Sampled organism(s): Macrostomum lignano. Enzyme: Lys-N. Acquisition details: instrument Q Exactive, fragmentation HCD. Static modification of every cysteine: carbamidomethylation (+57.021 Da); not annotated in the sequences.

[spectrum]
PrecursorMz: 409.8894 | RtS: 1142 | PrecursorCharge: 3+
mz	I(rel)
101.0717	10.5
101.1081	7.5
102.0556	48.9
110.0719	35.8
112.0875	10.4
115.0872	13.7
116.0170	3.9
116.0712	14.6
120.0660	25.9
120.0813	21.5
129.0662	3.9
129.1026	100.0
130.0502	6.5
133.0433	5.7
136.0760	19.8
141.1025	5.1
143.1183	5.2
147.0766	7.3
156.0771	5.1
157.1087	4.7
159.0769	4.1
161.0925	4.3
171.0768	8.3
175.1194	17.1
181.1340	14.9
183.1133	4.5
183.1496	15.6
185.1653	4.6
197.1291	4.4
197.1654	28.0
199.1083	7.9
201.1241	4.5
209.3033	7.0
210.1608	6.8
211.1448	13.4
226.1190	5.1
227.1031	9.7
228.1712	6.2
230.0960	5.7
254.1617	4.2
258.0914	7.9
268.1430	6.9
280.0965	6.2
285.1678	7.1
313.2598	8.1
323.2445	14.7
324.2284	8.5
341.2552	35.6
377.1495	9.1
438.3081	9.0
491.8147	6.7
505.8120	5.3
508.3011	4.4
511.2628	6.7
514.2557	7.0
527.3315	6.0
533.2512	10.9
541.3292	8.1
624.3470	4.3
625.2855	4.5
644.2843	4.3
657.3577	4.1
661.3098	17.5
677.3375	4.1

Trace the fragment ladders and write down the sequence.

Neutral precursor mass: 1226.646 Da, from m/z 409.8894 at charge 3+.

Beginning at water plus a proton (19.018), read the y ions from the C-terminus:
y1 120.0660: +101.0482 = T
y2 280.0965: +160.0305 = C(+57.02)
y3 377.1495: +97.0530 = P
y4 533.2512: +156.1017 = R
y5 661.3098: +128.0586 = Q
Mass difference, last y ion to MH+: 566.34 = a stretch that the mass alone does not identify

b series | from N-terminus | start H+ (1.007):
b2 228.1712: +227.1639 = a gap that fits K + V (order open)
b3 341.2552: +113.0840 = L/I
b4 438.3081: +97.0529 = P

b 438.3081 plus y 661.3098 differs from the neutral mass plus two protons by 129.04 = E

Combined: {227.1639}LPEQRPCT. These steps give only the mass of each gap. L stands for leucine or isoleucine, which have the same mass.

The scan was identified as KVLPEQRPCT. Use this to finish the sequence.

KV accounts for the 227.1639 gap (calc. 227.163).
The peptide's calculated mass is 1226.644 Da.

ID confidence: confident, 99%
Annotated peaks: 101.0717 Q immonium, 101.1081 a1, 102.0556 y1-18, 112.0875 R-17 immonium, 120.0660 y1, 133.0433 C(cam) immonium, 210.1608 b2-18, 211.1448 b2-17, 228.1712 b2, 280.0965 y2, 313.2598 a3, 323.2445 b3-18, 324.2284 b3-17, 341.2552 b3, 377.1495 y3, 438.3081 b4, 511.2628 int PEQR, 533.2512 y4, 644.2843 y5-17, 661.3098 y5